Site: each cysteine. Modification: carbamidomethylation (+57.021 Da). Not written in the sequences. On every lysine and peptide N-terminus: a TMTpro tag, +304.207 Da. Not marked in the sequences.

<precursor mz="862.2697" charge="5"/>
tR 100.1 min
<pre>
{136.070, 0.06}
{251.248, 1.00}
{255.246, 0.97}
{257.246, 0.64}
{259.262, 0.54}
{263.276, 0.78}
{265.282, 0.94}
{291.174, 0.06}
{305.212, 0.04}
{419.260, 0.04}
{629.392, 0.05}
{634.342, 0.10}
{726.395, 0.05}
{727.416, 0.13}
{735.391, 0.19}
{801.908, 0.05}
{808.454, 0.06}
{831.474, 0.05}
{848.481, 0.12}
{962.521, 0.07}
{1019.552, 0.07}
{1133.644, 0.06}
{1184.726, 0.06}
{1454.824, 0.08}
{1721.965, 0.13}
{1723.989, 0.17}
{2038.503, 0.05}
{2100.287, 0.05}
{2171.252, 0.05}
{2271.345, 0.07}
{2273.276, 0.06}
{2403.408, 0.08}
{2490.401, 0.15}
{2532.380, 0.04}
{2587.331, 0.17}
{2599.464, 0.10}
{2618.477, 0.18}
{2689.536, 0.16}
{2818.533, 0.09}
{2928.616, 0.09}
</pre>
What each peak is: y4 1184.726 | y7++ 727.416 | y8+++ 629.392 | y10 2100.287 | y13 2403.408 | y14 2490.401 | y15 2618.477 | y16 2689.536 | b1 419.260 | b3 634.342 | b4 735.391 | b5 848.481 | b6 962.521 | y18-NH3 2928.616 | intact tag 305.212
Sequences that fit:
1. NTNTINNGTQQQAQSMTATIKPGDDWKK - 0.90
Modified residues: only the fixed ones | Calculated monoisotopic mass: 4306.3122 Da | Matched intensity: 19% | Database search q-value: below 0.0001 | Organism: Cricetulus griseus | Order not shown by the fragments: T2-N3, N7-Q12, M16-A18, T19-I20, P22-D24, D25-K28

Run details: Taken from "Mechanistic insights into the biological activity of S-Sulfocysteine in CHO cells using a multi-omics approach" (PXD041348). The sample analysed here came from Cricetulus griseus. The sample: run type: fraction series; strain: CHO-K1 GS; material: cells; extract: tryptic peptides, high pH reversed-phase fraction; fraction: fraction 4. Proteolytic enzyme: trypsin. MS instrument: timsTOF Pro.